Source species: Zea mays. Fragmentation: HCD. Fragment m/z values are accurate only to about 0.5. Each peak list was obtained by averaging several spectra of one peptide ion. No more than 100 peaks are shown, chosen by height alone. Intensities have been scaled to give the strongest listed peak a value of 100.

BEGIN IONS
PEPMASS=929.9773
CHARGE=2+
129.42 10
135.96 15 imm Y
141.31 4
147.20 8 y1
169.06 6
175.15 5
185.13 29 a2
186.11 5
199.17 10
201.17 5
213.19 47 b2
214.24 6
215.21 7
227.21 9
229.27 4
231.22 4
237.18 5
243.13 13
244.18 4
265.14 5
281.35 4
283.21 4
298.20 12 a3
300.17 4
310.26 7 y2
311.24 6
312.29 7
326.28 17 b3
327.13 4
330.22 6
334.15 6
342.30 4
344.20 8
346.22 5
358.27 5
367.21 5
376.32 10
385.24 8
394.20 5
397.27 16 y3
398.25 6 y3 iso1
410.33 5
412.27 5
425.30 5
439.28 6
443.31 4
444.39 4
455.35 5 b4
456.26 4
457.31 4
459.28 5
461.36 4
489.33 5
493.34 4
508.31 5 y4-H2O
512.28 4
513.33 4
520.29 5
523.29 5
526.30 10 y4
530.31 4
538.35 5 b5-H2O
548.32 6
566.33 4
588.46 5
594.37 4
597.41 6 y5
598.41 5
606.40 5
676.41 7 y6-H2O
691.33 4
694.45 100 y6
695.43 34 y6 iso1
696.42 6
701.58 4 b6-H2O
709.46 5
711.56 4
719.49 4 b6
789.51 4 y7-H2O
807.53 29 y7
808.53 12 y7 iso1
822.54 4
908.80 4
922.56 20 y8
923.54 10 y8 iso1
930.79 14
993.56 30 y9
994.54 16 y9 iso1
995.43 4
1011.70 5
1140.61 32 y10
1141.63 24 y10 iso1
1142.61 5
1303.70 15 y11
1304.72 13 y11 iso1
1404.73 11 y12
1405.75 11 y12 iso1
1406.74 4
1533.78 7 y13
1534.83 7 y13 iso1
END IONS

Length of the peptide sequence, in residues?
It contains 16 residues.

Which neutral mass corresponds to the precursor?
1857.940 Da, which is the difference m/z − 1.00728 multiplied by 2.

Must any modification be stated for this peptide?
No, nothing to report.

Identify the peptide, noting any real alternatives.
VLIETYFADIPAESYK, probability 99%